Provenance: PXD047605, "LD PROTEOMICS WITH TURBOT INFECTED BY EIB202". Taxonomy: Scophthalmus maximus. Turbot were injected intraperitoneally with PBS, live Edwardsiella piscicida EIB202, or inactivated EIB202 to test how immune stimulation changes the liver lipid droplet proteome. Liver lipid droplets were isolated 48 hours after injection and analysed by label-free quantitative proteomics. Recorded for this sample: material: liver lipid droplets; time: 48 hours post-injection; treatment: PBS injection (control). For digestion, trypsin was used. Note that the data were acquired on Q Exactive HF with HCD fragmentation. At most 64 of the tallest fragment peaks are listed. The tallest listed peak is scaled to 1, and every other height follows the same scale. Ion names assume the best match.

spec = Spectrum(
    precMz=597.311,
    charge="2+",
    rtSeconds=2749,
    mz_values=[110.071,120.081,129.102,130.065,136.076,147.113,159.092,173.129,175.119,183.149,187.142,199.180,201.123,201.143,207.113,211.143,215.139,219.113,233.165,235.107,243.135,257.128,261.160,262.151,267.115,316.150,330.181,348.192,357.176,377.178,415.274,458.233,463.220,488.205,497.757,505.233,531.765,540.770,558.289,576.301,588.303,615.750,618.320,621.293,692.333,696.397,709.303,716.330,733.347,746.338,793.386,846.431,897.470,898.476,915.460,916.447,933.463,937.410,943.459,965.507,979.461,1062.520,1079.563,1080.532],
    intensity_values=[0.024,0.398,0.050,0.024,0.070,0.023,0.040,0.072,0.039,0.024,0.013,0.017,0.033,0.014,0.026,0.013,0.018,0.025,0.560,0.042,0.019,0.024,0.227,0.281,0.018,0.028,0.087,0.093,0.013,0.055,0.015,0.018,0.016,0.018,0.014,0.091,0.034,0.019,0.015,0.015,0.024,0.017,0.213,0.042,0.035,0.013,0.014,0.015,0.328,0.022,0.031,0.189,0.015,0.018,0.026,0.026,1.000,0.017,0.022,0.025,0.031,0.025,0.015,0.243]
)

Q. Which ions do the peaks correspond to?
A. 175.119 y1, 262.151 y2, 377.178 y3, 505.233 y4, 618.320 y5, 733.347 y6, 846.431 y7, 933.463 y8, 1080.532 y9, 540.770 y9^2+, 261.160 b2, 348.192 b3, 576.301 b5, 488.205 y4-NH3, 458.233 y8-H2O^2+, 1062.520 y9-H2O, 531.765 y9-H2O^2+, 330.181 b3-H2O, 558.289 b5-H2O, 233.165 a2, 588.303 p-H2O^2+, 173.129 SL-CO internal, 201.123 SL internal, 207.113 FS-CO internal, 235.107 FS internal, 316.150 SLD internal, 357.176 DLQ internal, 463.220 FSLD internal, 120.081 imm(F)

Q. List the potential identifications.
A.
- IFSLDLQDSR	very strong

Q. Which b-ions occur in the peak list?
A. b2, b3 and b5.